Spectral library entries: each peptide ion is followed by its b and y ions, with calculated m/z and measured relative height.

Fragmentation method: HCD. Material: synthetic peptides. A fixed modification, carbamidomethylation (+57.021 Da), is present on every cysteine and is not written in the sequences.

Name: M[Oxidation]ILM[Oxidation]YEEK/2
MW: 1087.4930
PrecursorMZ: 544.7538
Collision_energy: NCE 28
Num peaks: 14
147.113 8 y1
261.127 29 b2
276.155 15 y2
374.211 15 b3
405.198 6 y3
414.694 6 y6^2
471.236 4 y7^2
521.246 4 b4
568.261 20 y4
684.310 1 b5
715.297 35 y5
813.352 3 b6
828.381 100 y6
941.465 12 y7

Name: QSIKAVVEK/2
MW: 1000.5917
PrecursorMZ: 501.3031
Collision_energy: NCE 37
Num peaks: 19
147.113 100 y1
216.098 21 b2
276.155 57 y2
329.182 10 b3
337.216 12 y6^2
375.224 44 y3
393.758 4 y7^2
428.250 9 b8^2
437.274 7 y8^2
457.277 4 b4
474.292 27 y4
528.314 12 b5
545.329 60 y5
627.382 11 b6
673.424 42 y6
726.451 4 b7
786.508 19 y7
855.493 6 b8
873.540 13 y8

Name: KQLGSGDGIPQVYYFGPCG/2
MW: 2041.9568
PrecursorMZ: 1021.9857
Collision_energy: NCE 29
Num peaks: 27
236.070 19 y2
257.161 1 b2
333.123 100 y3
370.245 4 b3
390.144 70 y4
427.266 2 b4
514.298 2 b5
537.213 33 y5
541.285 2 b11^2
571.320 1 b6
590.820 4 b12^2
672.351 1 b13^2
686.347 7 b7
700.276 17 y6
743.368 6 b8
753.883 1 b14^2
827.417 1 b15^2
856.452 68 b9
863.339 8 y7
953.505 1 b10
962.408 1 y8
1081.564 6 b11
1180.632 10 b12
1187.519 16 y10
1343.695 6 b13
1506.759 4 b14
1653.827 1 b15

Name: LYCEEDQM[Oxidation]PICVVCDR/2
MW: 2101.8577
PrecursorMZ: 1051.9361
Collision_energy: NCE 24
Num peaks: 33
175.119 7 y1
277.155 4 b2
290.146 7 y2
437.185 11 b3
450.177 42 y3
549.245 31 y4
566.228 6 b4
647.291 1 y10^2
648.313 16 y5
695.271 6 b5
704.805 1 y11^2
769.326 1 y12^2
808.344 42 y6
810.297 6 b6
833.847 1 y13^2
913.862 12 y14^2
921.428 3 y7
938.356 9 b7
995.394 2 y15^2
1018.481 100 y8
1085.391 27 b8
1165.516 19 y9
1182.444 1 b9
1293.575 7 y10
1295.528 9 b10
1408.602 12 y11
1455.559 2 b11
1537.644 7 y12
1554.627 3 b12
1653.696 4 b13
1666.687 4 y13
1813.726 1 b14
1826.718 2 y14

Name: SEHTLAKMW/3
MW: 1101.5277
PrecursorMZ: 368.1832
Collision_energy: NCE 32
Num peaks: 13
177.574 3 b3^2
205.097 97 y1
217.082 5 b2
336.138 100 y2
354.141 57 b3
443.734 8 y7^2
455.188 40 b4
464.233 27 y3
535.270 38 y4
568.273 7 b5
639.310 6 b6
648.354 4 y5
749.401 8 y6

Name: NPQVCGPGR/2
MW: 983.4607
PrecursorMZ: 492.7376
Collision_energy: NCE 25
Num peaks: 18
175.119 2 y1
212.103 8 b2
232.140 1 y2
273.626 5 y5^2
323.160 1 y6^2
329.193 6 y3
340.162 14 b3
386.215 29 y4
387.190 10 y7^2
435.716 100 y8^2
439.230 11 b4
546.245 54 y5
599.261 3 b5
645.314 36 y6
656.282 1 b6
773.372 16 y7
810.356 1 b8
870.425 1 y8

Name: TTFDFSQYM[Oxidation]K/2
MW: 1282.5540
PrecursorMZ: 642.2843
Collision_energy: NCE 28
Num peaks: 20
147.113 8 y1
203.103 62 b2
294.148 16 y2
350.171 1 b3
410.189 6 y6^2
457.212 22 y3
465.198 12 b4
467.702 1 y7^2
541.237 11 y8^2
585.270 12 y4
591.760 3 y9^2
612.266 2 b5
672.302 46 y5
699.298 1 b6
819.371 57 y6
827.357 1 b7
934.398 78 y7
990.420 2 b8
1081.466 100 y8
1182.514 5 y9

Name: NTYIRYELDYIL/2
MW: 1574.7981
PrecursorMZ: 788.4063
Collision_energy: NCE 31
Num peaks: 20
132.102 4 y1
216.098 11 b2
245.186 17 y2
379.161 4 b3
406.208 1 b6^2
470.730 2 b7^2
492.245 1 b4
527.272 2 b8^2
584.785 10 b9^2
648.346 4 b5
666.317 3 b10^2
811.410 2 b6
940.452 10 b7
1053.536 7 b8
1084.567 3 y8
1168.563 100 b9
1197.651 3 y9
1331.627 67 b10
1360.715 3 y10
1444.711 3 b11

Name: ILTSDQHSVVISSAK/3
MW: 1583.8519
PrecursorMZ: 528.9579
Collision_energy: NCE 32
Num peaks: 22
147.113 17 y1
218.150 9 y2
227.175 25 b2
253.153 1 y5^2
305.182 8 y3
328.223 2 b3
392.214 20 y4
464.267 7 y9^2
491.254 1 b9^2
505.298 11 y5
585.809 11 y11^2
604.366 13 y6
629.325 21 y12^2
658.341 1 b6
679.849 100 y13^2
703.435 6 y7
736.391 30 y14^2
790.467 21 y8
927.526 12 y9
1080.568 1 b10
1170.611 1 y11
1257.643 1 y12